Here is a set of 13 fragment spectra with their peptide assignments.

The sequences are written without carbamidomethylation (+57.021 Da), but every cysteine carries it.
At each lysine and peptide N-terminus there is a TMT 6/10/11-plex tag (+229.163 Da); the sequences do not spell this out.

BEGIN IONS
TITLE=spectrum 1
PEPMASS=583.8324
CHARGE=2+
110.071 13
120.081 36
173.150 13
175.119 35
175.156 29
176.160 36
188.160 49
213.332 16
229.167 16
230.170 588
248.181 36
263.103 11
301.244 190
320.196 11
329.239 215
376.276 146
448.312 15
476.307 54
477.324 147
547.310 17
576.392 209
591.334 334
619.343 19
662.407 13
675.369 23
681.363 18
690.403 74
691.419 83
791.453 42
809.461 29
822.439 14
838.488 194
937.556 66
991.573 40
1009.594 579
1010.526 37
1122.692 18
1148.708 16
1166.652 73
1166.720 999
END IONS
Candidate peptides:
#1 SMVQFIGR 0.90
Modifications: only the fixed ones | Error: +1.9 ppm | Explained intensity: 17% | Precursor neutral mass: 1165.650 Da
Fragment matches: immonium F 120.081, y1 175.119, tag ion 230.170, b3 547.310, b4 675.369, b5 822.439, p 1166.652

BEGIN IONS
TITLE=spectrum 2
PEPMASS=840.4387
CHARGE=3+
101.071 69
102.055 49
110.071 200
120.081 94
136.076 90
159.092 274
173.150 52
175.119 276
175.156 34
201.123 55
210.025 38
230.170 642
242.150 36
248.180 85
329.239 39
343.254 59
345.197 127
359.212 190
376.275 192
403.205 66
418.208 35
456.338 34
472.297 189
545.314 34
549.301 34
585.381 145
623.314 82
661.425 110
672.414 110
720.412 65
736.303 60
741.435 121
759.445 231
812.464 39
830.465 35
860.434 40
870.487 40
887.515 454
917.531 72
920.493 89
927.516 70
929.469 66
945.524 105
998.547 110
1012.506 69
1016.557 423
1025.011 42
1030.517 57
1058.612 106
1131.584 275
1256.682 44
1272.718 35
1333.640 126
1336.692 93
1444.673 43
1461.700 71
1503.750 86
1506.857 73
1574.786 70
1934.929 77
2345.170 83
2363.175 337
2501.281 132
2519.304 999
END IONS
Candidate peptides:
#1 ELLSSWLQSDDEPEKER 0.99
Modifications: only the fixed ones | Error: -0.6 ppm | Explained intensity: 68% | Precursor neutral mass: 2518.294 Da
Fragment matches: immonium Q 101.071, immonium E 102.055, immonium W 159.092, y1 175.119, LS internal 201.123, tag ion 230.170, LQ internal 242.150, b1 359.212, b2 472.297, b3 585.381, y3 661.425, b4 672.414, b5-H2O 741.435, b5 759.445, y5-NH3 870.487, y5 887.515, a6 917.531, b6-H2O 927.516, b6 945.524, y6-H2O 998.547, y6 1016.557, b7 1058.612, y7 1131.584, b9-NH3 1256.682, y9 1333.640, y10-NH3 1444.673, y10 1461.700, b11 1503.750, y11 1574.786, y14 1934.929, p 2519.304

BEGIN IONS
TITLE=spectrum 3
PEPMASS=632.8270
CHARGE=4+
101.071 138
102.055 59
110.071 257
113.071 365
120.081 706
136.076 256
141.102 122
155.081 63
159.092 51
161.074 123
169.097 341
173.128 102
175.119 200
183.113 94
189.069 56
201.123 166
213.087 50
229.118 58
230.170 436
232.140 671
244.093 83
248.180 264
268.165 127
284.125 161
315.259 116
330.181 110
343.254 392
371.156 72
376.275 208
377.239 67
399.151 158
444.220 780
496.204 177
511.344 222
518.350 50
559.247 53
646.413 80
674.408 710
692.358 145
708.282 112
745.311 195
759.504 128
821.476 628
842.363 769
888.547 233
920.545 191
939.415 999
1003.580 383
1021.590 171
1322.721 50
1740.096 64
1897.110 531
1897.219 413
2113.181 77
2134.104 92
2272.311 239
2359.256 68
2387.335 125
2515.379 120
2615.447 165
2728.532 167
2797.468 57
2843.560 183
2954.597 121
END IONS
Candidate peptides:
#1 IPAYFVTVSDPAVPPGEDPDGR 0.99
Modifications: only the fixed ones | Error: -0.3 ppm | Explained intensity: 67% | Precursor neutral mass: 2527.279 Da
Fragment matches: immonium E 102.055, immonium F 120.081, immonium Y 136.076, PA-CO internal 141.102, PG internal 155.081, PA internal 169.097, VT-CO internal 173.128, y1 175.119, VT-H2O internal 183.113, VT internal 201.123, DP internal 213.087, tag ion 230.170, y2 232.140, PAV internal 268.165, DPA internal 284.125, a1 315.259, b1 343.254, SDPA internal 371.156, PGED internal 399.151, y4 444.220, PPGED internal 496.204, b3 511.344, y5 559.247, a4 646.413, b4 674.408, y7 745.311, b5 821.476, y8 842.363, b6 920.545, y9 939.415, b7-H2O 1003.580, b7 1021.590, b10 1322.721

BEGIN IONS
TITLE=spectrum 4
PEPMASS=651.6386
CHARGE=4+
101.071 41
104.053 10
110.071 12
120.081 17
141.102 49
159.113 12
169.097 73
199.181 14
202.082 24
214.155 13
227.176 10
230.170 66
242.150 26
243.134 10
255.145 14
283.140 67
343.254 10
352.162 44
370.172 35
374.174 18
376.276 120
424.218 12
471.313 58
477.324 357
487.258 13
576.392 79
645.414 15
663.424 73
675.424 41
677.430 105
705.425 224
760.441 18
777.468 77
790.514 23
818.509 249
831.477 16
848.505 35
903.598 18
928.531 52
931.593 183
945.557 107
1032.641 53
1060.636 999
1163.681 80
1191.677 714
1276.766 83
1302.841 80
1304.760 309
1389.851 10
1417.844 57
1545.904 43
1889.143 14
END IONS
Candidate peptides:
#1 LQPHLLEMLIQLPANSVTK 0.99
Modifications: only the fixed ones | Error: -1.3 ppm | Explained intensity: 95% | Precursor neutral mass: 2602.525 Da
Fragment matches: immonium Q 101.071, immonium M 104.053, immonium H 110.071, PA-CO internal 141.102, PA internal 169.097, LL-CO internal 199.181, NS internal 202.082, IQ-CO internal 214.155, LL internal 227.176, tag ion 230.170, IQ internal 242.150, LE internal 243.134, PAN internal 283.140, b1 343.254, PANS internal 370.172, LEM internal 374.174, y1 376.276, b2 471.313, y2 477.324, LLEM internal 487.258, y3 576.392, y4-H2O 645.414, y4 663.424, a4 677.430, b4 705.425, y5-NH3 760.441, y5 777.468, a5 790.514, b5 818.509, y6-NH3 831.477, y6 848.505, a6 903.598, y7-NH3 928.531, b6 931.593, y7 945.557, a7 1032.641, b7 1060.636, a8 1163.681, b8 1191.677, a9 1276.766, b9 1304.760, a10 1389.851, b10 1417.844, b11 1545.904

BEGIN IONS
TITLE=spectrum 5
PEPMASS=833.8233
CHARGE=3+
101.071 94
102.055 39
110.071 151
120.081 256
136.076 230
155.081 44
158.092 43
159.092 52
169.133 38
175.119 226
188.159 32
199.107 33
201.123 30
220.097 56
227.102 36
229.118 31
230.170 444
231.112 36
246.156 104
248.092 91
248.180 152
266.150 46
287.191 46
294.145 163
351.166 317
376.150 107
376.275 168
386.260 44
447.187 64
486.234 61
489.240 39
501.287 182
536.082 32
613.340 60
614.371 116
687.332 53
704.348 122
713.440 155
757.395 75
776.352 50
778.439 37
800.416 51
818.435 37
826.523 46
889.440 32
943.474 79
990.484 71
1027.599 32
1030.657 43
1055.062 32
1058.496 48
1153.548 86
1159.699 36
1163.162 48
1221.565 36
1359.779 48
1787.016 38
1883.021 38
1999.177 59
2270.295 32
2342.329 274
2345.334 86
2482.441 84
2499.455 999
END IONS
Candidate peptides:
#1 GVDLVLNSLAEEKLQASVR 0.99
Modifications: only the fixed ones | Error: +0.3 ppm | Explained intensity: 41% | Precursor neutral mass: 2498.448 Da
Fragment matches: immonium Q 101.071, immonium E 102.055, y1-NH3 158.092, y1 175.119, tag ion 230.170, b1 287.191, b2 386.260, b3 501.287, b4 614.371, b5 713.440, b6 826.523, b8 1027.599, y7 1030.657, y8 1159.699, y10 1359.779, y14 1787.016, y16 1999.177, p 2499.455

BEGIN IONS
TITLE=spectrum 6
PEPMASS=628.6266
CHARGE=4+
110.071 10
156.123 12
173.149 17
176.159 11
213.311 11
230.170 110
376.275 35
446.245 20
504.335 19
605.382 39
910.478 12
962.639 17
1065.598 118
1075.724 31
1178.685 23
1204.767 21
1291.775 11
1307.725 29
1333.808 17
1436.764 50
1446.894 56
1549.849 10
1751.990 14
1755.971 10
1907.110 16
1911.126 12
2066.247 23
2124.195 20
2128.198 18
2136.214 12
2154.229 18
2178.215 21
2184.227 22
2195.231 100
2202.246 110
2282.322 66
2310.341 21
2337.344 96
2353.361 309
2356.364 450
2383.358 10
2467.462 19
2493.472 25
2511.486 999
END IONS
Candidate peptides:
#1 SEFKDIEEIKTQK 0.99
Modifications: only the fixed ones | Error: +0.2 ppm | Explained intensity: 54% | Precursor neutral mass: 2510.477 Da
Fragment matches: tag ion 230.170, y1 376.275, b2 446.245, y2 504.335, y3 605.382, y4 962.639, b5 1065.598, y5 1075.724, b6 1178.685, y6 1204.767, b7 1307.725, y7 1333.808, b8 1436.764, y8 1446.894, b9 1549.849, b10 1907.110, y11 2066.247, b12 2136.214, p 2511.486

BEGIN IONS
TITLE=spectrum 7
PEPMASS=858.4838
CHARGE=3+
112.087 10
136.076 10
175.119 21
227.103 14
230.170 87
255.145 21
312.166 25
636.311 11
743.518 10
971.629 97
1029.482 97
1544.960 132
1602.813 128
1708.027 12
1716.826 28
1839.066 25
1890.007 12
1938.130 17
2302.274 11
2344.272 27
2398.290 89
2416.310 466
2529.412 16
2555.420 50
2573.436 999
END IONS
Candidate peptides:
#1 GVKIDKTDYMVGSYGPR 0.99
Modifications: only the fixed ones | Error: +0.2 ppm | Explained intensity: 71% | Precursor neutral mass: 2572.430 Da
Fragment matches: immonium R-NH3 112.087, immonium Y 136.076, y1 175.119, tag ion 230.170, y2-NH3 255.145, y3-NH3 312.166, y6 636.311, b3 743.518, b5 971.629, y9 1029.482, b8 1544.960, y12 1602.813, b9 1708.027, b10 1839.066, b11 1938.130, b15 2302.274, p 2573.436

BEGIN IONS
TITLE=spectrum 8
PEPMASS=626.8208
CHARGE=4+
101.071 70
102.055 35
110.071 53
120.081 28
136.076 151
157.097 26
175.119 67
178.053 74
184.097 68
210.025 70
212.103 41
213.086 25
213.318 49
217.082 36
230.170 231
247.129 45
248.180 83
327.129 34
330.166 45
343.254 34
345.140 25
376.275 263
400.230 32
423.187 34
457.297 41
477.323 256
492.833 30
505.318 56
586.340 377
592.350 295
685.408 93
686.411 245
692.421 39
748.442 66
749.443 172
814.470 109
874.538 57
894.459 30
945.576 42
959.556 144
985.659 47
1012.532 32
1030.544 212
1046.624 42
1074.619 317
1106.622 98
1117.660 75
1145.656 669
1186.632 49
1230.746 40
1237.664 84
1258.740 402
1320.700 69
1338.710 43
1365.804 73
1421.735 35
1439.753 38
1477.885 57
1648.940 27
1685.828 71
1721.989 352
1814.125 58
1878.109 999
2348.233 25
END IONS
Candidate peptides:
#1 KQEDFMTTMDANEEK 0.90
Modifications: only the fixed ones | Error: -0.1 ppm | Explained intensity: 16% | Precursor neutral mass: 2503.254 Da
Fragment matches: immonium Q 101.071, immonium E 102.055, immonium F 120.081, tag ion 230.170, y1 376.275, y2 505.318, b4 959.556, b5 1106.622, b6 1237.664, b7-H2O 1320.700, b7 1338.710, b8 1439.753, b10 1685.828

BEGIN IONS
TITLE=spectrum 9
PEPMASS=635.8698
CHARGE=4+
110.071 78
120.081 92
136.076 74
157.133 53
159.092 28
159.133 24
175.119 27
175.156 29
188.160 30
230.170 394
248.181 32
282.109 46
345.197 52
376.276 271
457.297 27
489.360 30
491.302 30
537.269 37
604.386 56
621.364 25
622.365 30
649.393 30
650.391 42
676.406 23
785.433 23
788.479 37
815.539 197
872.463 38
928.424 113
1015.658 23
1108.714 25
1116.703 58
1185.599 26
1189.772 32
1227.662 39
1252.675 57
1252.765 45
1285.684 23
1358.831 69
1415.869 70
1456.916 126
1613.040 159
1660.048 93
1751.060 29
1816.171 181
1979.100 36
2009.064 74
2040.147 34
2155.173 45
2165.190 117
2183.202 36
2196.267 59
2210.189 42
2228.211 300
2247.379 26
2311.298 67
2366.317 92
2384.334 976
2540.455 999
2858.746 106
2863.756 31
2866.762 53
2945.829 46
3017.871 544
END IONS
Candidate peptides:
#1 DSSFFDKFFKLDK 0.90
Modifications: only the fixed ones | Error: +0.1 ppm | Explained intensity: 36% | Precursor neutral mass: 2539.450 Da
Fragment matches: immonium F 120.081, tag ion 230.170, b1 345.197, y1 376.276, y2 491.302, y3 604.386, b6 928.424, y5 1108.714, b7 1285.684, y7 1613.040, b12 2165.190, y12 2196.267, p 2540.455

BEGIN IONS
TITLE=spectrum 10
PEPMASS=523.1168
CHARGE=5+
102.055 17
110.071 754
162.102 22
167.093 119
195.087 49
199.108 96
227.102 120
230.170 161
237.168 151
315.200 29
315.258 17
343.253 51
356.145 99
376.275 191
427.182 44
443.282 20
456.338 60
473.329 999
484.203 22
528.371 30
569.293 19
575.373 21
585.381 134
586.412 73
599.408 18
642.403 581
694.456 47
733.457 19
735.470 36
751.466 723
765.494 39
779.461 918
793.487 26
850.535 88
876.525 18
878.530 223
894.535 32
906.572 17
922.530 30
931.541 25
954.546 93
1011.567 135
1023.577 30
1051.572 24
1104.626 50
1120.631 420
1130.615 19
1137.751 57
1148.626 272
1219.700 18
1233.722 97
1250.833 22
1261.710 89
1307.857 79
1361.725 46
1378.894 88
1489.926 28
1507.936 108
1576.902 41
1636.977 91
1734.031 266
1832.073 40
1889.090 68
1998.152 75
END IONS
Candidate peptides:
#1 LLEGHVPEEAGLKGHLPK 0.99
Modifications: only the fixed ones | Error: +0.4 ppm | Explained intensity: 80% | Precursor neutral mass: 2610.548 Da
Fragment matches: immonium E 102.055, immonium H 110.071, GH-CO internal 167.093, GH internal 195.087, PE-CO internal 199.108, PE internal 227.102, tag ion 230.170, y2 2+ 237.168, a1 315.258, b1 343.253, PEE internal 356.145, y1 376.275, PEEA internal 427.182, b2 456.338, y2 473.329, PEEAG internal 484.203, GLK internal 528.371, b3 585.381, y3 586.412, AGLK internal 599.408, b4 642.403, a5 751.466, b5 779.461, a6 850.535, b6 878.530, b8 1104.626, y6 1137.751, y7 1250.833, y8 1307.857, b11 1361.725, y9 1378.894, y10-H2O 1489.926, y10 1507.936, y11 1636.977, y12 1734.031, b13 1832.073, b14 1889.090

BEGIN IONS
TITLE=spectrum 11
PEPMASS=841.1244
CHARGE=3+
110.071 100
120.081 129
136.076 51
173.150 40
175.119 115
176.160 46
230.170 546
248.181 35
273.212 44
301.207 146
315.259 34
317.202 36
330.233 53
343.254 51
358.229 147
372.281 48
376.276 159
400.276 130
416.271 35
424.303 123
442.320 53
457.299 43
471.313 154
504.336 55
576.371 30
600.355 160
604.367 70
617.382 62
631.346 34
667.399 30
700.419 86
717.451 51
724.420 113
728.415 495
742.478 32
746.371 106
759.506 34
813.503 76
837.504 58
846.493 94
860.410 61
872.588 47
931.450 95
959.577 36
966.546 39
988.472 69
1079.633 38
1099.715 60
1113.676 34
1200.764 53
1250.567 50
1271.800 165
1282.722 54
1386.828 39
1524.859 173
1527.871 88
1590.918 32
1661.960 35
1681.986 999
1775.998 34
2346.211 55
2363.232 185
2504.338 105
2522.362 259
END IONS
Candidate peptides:
#1 QLCDNAGFDATNILNKLR 0.99
Modifications: only the fixed ones | Error: -0.4 ppm | Explained intensity: 31% | Precursor neutral mass: 2520.351 Da
Fragment matches: immonium F 120.081, y1 175.119, tag ion 230.170, a1 330.233, b1 358.229, b2 471.313, b3 631.346, y4-NH3 742.478, b4 746.371, y4 759.506, b5 860.410, y5 872.588, b6 931.450, b7 988.472, y7 1099.715, y8 1200.764, b9 1250.567, y9 1271.800, y10 1386.828, y12 1590.918, y13 1661.960, y14 1775.998

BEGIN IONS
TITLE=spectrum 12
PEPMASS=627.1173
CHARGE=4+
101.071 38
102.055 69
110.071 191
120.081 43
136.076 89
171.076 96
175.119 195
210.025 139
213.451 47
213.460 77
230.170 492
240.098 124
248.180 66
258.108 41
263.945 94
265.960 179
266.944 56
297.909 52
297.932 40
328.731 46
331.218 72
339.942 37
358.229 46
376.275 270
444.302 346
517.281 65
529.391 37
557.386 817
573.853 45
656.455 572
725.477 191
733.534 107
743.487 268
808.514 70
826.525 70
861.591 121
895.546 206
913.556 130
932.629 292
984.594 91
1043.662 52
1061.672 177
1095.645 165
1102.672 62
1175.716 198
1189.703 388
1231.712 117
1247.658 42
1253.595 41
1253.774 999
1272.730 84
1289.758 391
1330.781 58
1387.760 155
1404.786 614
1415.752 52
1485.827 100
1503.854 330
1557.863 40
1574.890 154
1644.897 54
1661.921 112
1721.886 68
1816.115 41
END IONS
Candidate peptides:
#1 TLLVSTSAVDNNEAQKK 0.99
Modifications: only the fixed ones | Error: -0.7 ppm | Explained intensity: 60% | Precursor neutral mass: 2504.440 Da
Fragment matches: immonium Q 101.071, immonium E 102.055, tag ion 230.170, b1 331.218, y1 376.275, b2 444.302, a3 529.391, b3 557.386, b4 656.455, b5-H2O 725.477, y2 733.534, b5 743.487, b6-H2O 826.525, y3 861.591, b7-H2O 913.556, y4 932.629, b8-H2O 984.594, y5-H2O 1043.662, y5 1061.672, y6 1175.716, y7-NH3 1272.730, y7 1289.758, y8-NH3 1387.760, y8 1404.786, y9 1503.854, y10-NH3 1557.863, y10 1574.890, y11 1661.921

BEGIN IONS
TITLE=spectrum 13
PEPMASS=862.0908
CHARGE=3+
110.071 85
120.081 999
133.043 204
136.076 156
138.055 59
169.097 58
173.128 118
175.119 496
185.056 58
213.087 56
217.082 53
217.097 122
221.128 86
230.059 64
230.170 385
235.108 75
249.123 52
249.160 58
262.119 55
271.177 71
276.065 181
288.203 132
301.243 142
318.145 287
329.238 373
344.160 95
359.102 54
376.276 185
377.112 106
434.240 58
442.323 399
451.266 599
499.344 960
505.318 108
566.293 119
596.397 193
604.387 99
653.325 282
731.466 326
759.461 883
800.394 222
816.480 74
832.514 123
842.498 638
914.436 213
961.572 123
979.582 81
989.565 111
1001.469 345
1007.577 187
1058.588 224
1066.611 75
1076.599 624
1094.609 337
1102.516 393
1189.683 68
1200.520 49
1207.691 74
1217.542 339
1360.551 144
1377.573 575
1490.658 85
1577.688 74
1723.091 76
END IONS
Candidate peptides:
#1 VLGPYTFSICDTSNFSDYIR 0.99
Modifications: only the fixed ones | Error: -0.5 ppm | Explained intensity: 88% | Precursor neutral mass: 2583.251 Da
Fragment matches: immonium F 120.081, immonium C(cam) 133.043, immonium Y 136.076, y1 175.119, DT internal 217.082, FS-H2O internal 217.097, TF-CO internal 221.128, tag ion 230.170, FS internal 235.108, TF internal 249.123, NF internal 262.119, y2-NH3 271.177, CD internal 276.065, y2 288.203, a1 301.243, GPY internal 318.145, b1 329.238, CDT-H2O internal 359.102, CDT internal 377.112, y3-NH3 434.240, b2 442.323, y3 451.266, b3 499.344, y4 566.293, b4 596.397, y5 653.325, a5 731.466, b5 759.461, y6 800.394, b6-H2O 842.498, y7 914.436, a7 979.582, b7-H2O 989.565, y8 1001.469, b7 1007.577, a8 1066.611, b8-H2O 1076.599, b8 1094.609, y9 1102.516, b9-H2O 1189.683, y10-NH3 1200.520, b9 1207.691, y10 1217.542, y11-NH3 1360.551, y11 1377.573, y12 1490.658, y13 1577.688

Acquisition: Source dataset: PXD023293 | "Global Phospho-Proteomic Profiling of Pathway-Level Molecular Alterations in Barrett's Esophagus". Organism: Homo sapiens. Enzyme used for proteolysis: trypsin. The measurements were made on Q Exactive HF-X. The peak lists were processed by MaxQuant, which moves fragments of known charge to their 1+ m/z.